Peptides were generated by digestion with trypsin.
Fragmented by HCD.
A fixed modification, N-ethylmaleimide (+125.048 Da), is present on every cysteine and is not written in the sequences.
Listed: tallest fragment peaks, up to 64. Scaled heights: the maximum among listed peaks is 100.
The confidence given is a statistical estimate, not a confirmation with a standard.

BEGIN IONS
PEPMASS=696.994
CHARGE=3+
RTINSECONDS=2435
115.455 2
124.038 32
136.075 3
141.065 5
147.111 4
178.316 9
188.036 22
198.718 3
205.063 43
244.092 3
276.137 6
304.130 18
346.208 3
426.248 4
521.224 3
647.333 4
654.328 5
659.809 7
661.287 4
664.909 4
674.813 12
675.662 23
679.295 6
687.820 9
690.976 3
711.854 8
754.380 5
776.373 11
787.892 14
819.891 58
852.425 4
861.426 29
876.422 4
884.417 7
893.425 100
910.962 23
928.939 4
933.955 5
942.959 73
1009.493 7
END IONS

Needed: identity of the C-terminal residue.
Lysine (K)

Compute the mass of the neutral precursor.
It is 2087.960 Da, since (m/z − 1.00728) × 3 gives that value.

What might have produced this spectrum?
GM(ox)VFSEEQRPGTPM(ox)YTVK [confident, 99%]

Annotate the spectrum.
immonium Y at 136.075, b2-64 at 141.065, y1 at 147.111, b2 at 205.063, a3 at 276.137, b3 at 304.130, y11^2+ at 647.333, precursor-64^3+ at 675.662, y12^2+ at 711.854, y6 at 754.380, y13^2+ at 776.373, y14-64^2+ at 787.892, y14^2+ at 819.891, y15-64^2+ at 861.426, y15-18^2+ at 884.417, y15^2+ at 893.425, y16-64^2+ at 910.962, y16-18^2+ at 933.955, y16^2+ at 942.959, y9 at 1009.493